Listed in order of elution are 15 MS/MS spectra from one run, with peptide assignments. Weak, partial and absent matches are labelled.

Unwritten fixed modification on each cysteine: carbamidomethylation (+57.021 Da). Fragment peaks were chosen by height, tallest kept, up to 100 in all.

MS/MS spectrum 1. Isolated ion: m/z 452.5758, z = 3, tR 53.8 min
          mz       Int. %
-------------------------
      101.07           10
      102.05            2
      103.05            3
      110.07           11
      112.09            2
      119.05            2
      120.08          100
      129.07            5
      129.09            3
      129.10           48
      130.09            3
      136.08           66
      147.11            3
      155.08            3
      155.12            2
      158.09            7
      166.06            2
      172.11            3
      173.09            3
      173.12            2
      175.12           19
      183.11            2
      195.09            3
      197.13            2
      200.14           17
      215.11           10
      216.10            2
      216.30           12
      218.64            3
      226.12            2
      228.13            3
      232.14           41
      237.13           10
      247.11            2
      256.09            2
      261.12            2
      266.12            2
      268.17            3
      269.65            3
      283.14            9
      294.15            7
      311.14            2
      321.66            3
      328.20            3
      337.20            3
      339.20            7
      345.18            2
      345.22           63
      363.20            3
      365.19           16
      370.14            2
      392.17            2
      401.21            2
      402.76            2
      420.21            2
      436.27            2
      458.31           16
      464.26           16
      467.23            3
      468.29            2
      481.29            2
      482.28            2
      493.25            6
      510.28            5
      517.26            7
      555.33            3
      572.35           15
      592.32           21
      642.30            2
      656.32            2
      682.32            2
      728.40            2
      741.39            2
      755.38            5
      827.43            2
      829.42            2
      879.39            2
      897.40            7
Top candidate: no peptide assigned

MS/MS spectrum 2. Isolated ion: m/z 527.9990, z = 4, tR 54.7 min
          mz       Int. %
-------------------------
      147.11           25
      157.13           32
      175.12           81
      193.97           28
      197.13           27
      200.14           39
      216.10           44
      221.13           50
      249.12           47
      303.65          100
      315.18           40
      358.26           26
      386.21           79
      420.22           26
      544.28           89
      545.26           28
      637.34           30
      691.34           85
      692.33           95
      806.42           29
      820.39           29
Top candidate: none found

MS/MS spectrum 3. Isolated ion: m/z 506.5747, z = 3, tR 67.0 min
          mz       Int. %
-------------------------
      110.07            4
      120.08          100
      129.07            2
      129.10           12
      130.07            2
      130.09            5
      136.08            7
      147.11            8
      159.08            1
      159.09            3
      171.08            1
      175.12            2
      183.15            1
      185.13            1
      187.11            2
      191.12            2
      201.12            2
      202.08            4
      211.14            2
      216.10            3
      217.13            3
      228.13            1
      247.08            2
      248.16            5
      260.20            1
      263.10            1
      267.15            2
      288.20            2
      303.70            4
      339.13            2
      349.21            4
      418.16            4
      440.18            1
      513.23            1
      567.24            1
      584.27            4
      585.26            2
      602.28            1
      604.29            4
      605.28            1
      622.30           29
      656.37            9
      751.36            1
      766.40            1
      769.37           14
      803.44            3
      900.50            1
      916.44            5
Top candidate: unassigned

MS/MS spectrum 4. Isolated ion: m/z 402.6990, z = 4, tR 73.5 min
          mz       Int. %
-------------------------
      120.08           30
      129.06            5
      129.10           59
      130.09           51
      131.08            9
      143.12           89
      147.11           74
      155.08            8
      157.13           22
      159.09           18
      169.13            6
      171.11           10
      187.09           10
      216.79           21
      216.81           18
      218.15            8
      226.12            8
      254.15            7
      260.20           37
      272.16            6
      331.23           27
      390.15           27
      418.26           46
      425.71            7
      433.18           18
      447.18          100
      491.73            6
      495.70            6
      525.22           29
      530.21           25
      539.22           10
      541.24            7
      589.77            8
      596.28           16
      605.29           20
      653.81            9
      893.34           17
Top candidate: no confident match

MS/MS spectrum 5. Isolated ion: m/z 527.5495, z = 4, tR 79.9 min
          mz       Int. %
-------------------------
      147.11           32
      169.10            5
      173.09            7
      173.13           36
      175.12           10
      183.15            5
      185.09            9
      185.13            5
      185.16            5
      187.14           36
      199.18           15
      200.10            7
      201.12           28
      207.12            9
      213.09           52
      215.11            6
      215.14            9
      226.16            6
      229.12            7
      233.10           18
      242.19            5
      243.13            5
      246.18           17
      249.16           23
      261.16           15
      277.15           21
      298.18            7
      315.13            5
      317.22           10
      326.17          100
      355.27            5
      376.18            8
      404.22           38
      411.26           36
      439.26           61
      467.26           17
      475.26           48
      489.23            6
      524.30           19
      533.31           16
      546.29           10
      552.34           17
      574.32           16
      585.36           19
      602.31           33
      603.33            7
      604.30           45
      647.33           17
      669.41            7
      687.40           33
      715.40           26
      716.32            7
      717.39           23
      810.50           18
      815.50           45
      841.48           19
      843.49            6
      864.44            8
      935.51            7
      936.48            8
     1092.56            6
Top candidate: unidentified

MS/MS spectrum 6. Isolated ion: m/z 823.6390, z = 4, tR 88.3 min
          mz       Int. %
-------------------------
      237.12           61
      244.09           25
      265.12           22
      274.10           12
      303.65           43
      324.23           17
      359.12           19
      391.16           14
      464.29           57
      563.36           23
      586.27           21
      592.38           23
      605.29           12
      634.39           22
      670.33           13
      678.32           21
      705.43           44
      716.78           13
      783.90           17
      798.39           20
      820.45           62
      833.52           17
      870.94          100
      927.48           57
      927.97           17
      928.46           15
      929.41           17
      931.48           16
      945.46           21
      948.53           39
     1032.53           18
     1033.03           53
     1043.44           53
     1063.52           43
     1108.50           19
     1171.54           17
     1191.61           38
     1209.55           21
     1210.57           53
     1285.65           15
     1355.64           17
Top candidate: no peptide assigned

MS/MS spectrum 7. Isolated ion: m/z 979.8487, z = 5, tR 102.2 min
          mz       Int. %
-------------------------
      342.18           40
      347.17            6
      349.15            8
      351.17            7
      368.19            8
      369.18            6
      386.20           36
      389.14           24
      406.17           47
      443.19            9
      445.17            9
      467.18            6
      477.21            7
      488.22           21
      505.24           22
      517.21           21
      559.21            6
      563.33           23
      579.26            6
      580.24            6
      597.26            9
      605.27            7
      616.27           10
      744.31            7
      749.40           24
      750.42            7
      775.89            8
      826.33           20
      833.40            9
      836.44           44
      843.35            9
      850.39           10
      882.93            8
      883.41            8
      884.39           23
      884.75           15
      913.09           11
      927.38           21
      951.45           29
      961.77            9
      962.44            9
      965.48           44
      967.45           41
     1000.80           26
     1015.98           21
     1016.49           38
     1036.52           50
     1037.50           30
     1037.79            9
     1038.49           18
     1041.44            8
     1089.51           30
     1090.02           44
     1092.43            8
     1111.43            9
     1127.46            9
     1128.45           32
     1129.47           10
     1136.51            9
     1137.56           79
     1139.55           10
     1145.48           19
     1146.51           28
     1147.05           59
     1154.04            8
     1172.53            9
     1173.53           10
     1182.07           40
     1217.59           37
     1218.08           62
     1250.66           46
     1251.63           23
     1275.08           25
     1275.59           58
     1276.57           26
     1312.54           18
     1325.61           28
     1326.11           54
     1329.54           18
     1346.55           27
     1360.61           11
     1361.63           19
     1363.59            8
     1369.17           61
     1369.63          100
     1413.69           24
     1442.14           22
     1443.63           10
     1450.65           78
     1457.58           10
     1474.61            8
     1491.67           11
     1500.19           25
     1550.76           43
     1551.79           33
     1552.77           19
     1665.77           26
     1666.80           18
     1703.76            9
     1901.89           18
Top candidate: no confident match

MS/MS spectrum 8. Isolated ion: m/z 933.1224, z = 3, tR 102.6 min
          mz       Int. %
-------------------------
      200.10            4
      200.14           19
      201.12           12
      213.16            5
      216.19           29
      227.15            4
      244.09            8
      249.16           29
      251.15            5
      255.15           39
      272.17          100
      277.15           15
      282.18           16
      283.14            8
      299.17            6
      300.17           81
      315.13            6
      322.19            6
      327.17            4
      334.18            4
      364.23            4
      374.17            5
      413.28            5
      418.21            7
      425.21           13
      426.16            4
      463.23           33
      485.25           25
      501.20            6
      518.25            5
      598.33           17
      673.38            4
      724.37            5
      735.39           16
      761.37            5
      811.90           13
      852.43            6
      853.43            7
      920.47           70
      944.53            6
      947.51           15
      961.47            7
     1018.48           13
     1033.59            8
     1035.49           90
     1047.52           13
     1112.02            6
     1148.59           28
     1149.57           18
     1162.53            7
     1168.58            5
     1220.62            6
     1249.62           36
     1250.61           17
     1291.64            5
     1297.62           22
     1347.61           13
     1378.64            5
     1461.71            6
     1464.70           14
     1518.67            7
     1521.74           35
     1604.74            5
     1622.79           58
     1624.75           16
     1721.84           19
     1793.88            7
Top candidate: not identified

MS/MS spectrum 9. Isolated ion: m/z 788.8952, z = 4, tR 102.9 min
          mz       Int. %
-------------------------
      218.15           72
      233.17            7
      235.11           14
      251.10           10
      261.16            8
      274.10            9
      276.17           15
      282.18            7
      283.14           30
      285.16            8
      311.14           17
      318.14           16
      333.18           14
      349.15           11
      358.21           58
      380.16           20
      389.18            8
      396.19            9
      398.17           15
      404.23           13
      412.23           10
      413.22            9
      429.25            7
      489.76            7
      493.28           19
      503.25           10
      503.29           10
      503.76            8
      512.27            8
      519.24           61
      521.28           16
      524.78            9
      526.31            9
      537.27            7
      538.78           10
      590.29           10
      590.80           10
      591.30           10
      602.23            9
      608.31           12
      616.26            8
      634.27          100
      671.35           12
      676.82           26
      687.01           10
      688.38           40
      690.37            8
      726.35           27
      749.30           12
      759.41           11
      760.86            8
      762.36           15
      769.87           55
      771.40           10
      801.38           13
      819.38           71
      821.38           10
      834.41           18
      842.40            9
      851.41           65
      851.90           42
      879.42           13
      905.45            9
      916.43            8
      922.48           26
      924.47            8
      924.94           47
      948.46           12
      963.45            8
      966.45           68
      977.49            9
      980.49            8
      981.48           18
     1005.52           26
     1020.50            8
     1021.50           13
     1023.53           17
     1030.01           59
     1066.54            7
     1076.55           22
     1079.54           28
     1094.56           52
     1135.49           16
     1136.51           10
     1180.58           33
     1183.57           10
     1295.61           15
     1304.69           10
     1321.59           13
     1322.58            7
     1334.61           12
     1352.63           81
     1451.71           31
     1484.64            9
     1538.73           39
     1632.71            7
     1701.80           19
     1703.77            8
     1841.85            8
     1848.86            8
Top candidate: unassigned

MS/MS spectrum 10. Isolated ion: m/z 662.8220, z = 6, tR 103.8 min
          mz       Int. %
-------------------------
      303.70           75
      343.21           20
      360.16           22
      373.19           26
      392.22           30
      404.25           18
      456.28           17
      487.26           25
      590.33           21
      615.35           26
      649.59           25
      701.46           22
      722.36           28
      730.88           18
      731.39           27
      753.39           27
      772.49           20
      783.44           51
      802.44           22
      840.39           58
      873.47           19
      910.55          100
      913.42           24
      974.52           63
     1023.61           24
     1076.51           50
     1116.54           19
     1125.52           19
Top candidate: none found

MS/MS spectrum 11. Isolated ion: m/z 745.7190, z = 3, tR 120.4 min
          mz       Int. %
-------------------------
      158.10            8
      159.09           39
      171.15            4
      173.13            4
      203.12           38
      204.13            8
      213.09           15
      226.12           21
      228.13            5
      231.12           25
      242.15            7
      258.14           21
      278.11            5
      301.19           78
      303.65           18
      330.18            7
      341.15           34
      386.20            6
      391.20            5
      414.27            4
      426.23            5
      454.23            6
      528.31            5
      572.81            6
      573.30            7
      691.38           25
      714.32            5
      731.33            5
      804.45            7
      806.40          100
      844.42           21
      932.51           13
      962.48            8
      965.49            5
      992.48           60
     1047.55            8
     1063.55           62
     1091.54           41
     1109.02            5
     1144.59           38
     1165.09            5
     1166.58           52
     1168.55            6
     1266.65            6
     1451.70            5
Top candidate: AFEQVSQQLLDHAKTTYQK, very low
Fragment assignments:
* 258.14 = y2-NH3
* 1091.54 = y9
* 1144.59 = b10

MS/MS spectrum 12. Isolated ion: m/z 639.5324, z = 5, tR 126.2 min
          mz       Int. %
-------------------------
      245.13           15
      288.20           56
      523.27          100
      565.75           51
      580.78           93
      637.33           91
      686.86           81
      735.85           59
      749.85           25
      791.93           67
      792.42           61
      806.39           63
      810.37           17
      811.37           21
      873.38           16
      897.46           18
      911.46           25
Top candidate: no confident match

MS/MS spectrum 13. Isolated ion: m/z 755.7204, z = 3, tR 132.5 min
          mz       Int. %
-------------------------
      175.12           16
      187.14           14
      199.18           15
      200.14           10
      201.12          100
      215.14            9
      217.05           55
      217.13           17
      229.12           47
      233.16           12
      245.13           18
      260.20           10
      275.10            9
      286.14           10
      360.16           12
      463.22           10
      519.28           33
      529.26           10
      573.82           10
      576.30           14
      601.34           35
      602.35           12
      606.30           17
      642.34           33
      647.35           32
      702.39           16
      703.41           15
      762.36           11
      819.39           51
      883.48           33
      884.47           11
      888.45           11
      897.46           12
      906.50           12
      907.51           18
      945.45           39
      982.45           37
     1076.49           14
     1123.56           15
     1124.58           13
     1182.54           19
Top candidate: none found

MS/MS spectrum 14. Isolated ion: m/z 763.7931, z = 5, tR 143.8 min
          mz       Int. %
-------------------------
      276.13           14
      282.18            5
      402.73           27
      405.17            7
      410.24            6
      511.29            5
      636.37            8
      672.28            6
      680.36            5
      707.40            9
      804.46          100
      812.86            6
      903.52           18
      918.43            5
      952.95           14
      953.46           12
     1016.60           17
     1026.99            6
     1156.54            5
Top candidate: unassigned

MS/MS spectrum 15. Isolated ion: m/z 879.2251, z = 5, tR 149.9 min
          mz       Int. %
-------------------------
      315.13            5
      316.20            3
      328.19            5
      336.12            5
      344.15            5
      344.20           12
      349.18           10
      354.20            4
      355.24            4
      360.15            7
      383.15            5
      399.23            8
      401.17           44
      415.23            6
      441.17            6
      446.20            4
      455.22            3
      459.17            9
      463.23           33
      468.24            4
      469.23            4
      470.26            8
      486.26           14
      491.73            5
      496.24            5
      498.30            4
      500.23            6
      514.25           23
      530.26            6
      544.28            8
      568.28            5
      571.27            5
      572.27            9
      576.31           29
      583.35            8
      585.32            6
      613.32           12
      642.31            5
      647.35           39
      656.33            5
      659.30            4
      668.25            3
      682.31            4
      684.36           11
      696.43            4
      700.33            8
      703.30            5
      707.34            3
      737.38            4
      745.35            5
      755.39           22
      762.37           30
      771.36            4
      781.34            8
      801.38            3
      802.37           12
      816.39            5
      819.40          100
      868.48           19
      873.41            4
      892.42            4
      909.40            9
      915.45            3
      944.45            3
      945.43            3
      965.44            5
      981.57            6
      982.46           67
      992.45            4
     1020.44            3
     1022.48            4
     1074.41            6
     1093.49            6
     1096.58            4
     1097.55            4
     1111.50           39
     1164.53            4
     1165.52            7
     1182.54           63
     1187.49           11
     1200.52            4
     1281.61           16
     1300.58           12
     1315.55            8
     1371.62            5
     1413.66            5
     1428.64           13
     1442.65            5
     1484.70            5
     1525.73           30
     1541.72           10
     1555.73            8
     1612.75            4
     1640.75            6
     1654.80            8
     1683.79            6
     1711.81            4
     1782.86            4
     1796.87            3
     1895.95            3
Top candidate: no peptide assigned

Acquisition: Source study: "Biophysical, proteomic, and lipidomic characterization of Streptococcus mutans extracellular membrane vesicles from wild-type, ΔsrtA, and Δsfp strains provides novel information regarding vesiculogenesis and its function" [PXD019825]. The specimen is from Streptococcus mutans serotype C. The sample: material: cytoplasmic membrane; medium: Terleckyj defined medium; genotype: srtA deletion. Proteins were subjected to digestion with trypsin. Run on Q Exactive HF.